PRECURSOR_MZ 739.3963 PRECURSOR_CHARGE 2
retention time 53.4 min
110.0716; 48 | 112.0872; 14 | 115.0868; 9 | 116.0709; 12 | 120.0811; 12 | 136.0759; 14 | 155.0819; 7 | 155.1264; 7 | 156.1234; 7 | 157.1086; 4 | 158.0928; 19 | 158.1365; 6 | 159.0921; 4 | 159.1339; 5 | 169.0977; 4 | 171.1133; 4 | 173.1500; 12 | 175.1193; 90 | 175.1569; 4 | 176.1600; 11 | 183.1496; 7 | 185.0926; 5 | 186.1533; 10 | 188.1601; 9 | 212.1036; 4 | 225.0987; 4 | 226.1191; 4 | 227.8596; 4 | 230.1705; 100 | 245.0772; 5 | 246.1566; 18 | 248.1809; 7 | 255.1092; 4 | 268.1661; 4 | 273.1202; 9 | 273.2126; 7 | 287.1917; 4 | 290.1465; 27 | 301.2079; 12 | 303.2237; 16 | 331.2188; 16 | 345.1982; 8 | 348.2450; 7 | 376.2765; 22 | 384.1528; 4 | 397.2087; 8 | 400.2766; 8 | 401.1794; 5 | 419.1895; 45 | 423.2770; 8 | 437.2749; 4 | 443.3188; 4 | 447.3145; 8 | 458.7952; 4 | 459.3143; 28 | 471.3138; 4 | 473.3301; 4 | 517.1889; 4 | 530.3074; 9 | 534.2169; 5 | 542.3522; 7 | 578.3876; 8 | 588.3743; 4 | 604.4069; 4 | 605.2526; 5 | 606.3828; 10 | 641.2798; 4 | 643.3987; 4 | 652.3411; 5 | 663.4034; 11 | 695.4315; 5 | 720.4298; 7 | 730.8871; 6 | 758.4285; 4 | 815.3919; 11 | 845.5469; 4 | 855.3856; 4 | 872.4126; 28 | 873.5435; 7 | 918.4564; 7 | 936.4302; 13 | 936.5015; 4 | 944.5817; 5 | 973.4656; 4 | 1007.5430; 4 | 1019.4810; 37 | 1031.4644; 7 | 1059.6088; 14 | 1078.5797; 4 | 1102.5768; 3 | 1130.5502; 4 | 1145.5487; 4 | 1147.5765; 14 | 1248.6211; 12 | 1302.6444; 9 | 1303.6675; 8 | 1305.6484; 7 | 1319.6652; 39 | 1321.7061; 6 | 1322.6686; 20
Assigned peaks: 230.17 intact tag; 175.12 y1; 419.19 y3; 1019.48 y9; 459.31 b2; 872.41 y8; 290.15 y2; 158.09 y1-NH3; 112.09 immonium R-NH3; 1059.61 b8; 120.08 immonium F; 663.40 b4; 815.39 y7; 606.38 b3; 273.12 y2-NH3; 530.31 b8++; 1303.67 b10; 397.21 int. PLAD; 578.39 a3; 873.54 b6; 730.89 p-NH3++; 534.22 y4; 605.25 y5; 944.58 b7; 401.18 y3-H2O; 652.34 b10++; 845.55 a6; 437.27 b6++; 517.19 y4-NH3; 268.17 int. GPL; 855.39 y8-NH3; 641.28 int. PLADED; 588.37 b3-H2O; 157.11 y1-H2O
ID: TK[+229.1629]FGPLADEDR
P(correct): 0.99
Close rivals: n/a
Chemical formula: C62[13C]4H105N16[15N]O21
Bond coverage: 8 of 10
Protein match: NADH dehydrogenase [ubiquinone] flavoprotein 1, mitochondrial (ND-51, Q9VMI3)
Protein positions: 45-55
Species: Drosophila melanogaster
Observed mass: 1476.778 Da

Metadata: The specimen is from Drosophila melanogaster. Sample conditions: extract: iPOND streptavidin pull-down of EdU-labelled nascent chromatin; multiplexed conditions: EdU pulse and thymidine chase replicates. Digested with trypsin. Fragmentation was done with HCD.